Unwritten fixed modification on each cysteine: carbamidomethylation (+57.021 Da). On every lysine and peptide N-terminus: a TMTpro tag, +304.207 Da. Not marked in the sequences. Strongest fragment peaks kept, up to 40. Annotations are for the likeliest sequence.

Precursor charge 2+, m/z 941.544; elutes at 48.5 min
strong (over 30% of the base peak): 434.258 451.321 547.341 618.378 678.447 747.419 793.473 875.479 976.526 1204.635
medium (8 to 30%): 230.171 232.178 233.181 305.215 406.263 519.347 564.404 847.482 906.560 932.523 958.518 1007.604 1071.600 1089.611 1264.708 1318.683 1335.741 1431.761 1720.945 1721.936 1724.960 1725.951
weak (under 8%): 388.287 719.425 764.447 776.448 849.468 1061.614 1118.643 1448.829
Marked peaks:
305.215	whole tag
406.263	a1
434.258	b1
451.321	y1
519.347	a2
547.341	b2
564.404	y2
618.378	b3
678.447	y3
719.425	a4
747.419	b4
776.448	y4-NH3
793.473	y4
847.482	a5
875.479	b5
906.560	y5
958.518	b6-H2O
976.526	b6
1007.604	y6
1061.614	a7
1071.600	b7-H2O
1089.611	b7
1118.643	y7-NH3
1204.635	b8
1264.708	y8
1318.683	b9
1335.741	y9
1431.761	b10
1448.829	y10
Candidate sequences: {"ELAEQTLN[Deamidated]NIK": "99%"}
Modifications: deamidation on N8 | Formula: C70[13C]14H142N16[15N]4O27 | Calculated monoisotopic mass: 1881.0704 Da | Matched intensity: 86% | Bonds covered: 10 of 10 | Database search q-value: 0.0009 | Protein match: ATP-dependent RNA helicase DDX1 (DDX1, Q92499) | Taxon: Homo sapiens

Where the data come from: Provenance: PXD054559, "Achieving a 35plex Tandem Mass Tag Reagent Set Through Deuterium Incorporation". In terms of species, the sample is from Homo sapiens. The sample: material: cells. Proteins were proteolysed with trypsin. Note that fragmentation was by HCD.